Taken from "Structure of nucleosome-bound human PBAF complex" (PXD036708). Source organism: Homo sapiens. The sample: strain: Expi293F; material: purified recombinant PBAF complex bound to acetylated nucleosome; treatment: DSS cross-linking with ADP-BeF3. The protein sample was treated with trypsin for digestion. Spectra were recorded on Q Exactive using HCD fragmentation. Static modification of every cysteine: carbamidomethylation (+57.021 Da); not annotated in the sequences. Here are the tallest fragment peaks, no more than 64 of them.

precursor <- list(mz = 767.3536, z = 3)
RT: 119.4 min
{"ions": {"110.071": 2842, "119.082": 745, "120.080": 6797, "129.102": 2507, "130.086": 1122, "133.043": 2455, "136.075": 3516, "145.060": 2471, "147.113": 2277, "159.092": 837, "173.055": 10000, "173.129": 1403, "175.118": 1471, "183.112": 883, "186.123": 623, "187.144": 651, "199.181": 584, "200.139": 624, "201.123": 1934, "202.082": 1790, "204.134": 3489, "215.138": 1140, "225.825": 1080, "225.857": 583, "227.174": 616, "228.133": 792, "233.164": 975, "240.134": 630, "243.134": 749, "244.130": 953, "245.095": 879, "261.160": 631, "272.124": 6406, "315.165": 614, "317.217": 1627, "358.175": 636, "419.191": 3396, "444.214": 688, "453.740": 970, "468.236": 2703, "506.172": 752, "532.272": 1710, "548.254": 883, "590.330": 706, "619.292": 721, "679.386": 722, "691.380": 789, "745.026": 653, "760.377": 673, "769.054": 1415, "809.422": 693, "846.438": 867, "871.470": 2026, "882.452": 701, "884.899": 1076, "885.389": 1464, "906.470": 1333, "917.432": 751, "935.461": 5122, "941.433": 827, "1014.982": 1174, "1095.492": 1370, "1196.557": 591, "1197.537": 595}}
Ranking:
* [Carbamyl]-EVFLSNLEETCPM[Oxidation]TCILGK (very likely)
Modified residues: carbamylation on the N-terminus and oxidation on M13
Molecular formula: C97H158N24O34S3
Monoisotopic mass: 2299.0534 Da
Precursor error: -6.3 ppm
Explained intensity: 76%
Bonds covered: 13 of 18
Neutral mass: 2299.039 Da
Order taken from the database: S5-L7, P12-M13, C15-I16
Peaks accounted for: 173.055 [b1]; 120.080 [Imm-F]; 272.124 [b2]; 935.461 [y8]; 204.134 [y2]; 419.191 [b3]; 468.236 [y8++]; 129.102 [y1-H2O]; 145.060 [a1]; 133.043 [Imm-C(cam)]; 147.113 [y1]; 871.470 [y8-CH4SO]; 201.123 [int(LS)]; 202.082 [int(SN)]; 532.272 [b4]; 317.217 [y3]; 173.129 [int(LS-CO)]; 1095.492 [y9]; 1014.982 [y17++]; 215.138 [int(LE-CO)]; 130.086 [y1-NH3]; 884.899 [y15++]; 233.164 [int(FL-CO)]; 244.130 [a2]; 183.112 [int(LS-H2O)]; 548.254 [y9++]; 245.095 [int(PM[Oxidation])]; 846.438 [b7]; 941.433 [y16++]; 228.133 [int(NL)]; 691.380 [y6]; 506.172 [int(TCPM[Oxidation])]; 243.134 [int(LE)]; 590.330 [y5]; 261.160 [int(FL)]; 200.139 [int(NL-CO)]; 186.123 [y2-H2O]; 227.174 [int(IL)]; 315.165 [int(LSN)]; 1196.557 [y10]; 199.181 [int(IL-CO)]